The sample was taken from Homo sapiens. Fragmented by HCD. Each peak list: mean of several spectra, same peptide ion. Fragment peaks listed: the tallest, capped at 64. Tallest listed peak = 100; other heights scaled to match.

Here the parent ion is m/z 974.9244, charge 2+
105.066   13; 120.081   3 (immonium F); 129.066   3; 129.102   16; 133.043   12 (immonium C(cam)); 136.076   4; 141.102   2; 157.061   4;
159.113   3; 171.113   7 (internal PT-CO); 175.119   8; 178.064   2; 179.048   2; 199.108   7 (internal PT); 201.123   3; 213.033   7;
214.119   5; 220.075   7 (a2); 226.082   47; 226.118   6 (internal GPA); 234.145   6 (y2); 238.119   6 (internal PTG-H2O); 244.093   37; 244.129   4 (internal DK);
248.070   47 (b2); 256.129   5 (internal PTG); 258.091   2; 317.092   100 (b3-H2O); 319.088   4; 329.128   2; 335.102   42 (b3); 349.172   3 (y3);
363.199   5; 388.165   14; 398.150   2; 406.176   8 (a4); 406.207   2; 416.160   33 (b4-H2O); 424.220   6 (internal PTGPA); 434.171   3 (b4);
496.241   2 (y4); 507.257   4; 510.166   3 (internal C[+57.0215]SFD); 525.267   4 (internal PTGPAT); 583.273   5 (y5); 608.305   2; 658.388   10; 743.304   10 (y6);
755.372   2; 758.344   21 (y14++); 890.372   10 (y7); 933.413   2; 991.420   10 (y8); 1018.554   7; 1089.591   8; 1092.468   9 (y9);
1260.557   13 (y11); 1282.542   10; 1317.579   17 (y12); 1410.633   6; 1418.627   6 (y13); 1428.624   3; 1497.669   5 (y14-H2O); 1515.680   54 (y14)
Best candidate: SC[+57.0215]SVPTGPATTFC[+57.0215]SFDKS - confident, 99%
Mods: carbamidomethylation on C2 and carbamidomethylation on C13 | Formula: C82H125N21O30S2 | Calculated mass: 1947.8343 Da | Intensity explained: 66% | Protein: Keratin-associated protein 3-1 (KRTAP3-1, Q9BYR8) | Location: 8-25 | Organism: Homo sapiens | Residues whose order the peaks leave open: S1-C2, P8-A9, K17-S18